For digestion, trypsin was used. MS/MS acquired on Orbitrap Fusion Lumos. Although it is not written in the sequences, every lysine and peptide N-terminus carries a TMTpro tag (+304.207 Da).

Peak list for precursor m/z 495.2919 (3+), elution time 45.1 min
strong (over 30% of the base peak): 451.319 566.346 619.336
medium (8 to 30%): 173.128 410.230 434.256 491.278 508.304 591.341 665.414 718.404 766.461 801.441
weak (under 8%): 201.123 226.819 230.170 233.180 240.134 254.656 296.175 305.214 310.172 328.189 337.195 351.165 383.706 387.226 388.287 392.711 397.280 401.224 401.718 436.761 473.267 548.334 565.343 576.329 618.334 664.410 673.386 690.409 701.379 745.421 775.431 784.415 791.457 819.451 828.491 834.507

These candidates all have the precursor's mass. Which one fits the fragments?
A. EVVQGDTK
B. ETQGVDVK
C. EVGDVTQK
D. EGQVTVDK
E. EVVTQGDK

Answer: D
Counting the matched b and y ions gives 2 for A, 4 for B, 2 for C, 9 for D and 3 for E.

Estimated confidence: very strong, 99%
Annotated peaks: 173.128 -> int VT-CO; 201.123 -> int VT; 305.214 -> intact tag; 434.256 -> b1; 451.319 -> y1; 473.267 -> b2-H2O; 491.278 -> b2; 548.334 -> y2-H2O; 566.346 -> y2; 591.341 -> a3; 619.336 -> b3; 665.414 -> y3; 690.409 -> a4; 701.379 -> b4-NH3; 718.404 -> b4; 766.461 -> y4; 791.457 -> a5; 801.441 -> b5-H2O; 819.451 -> b5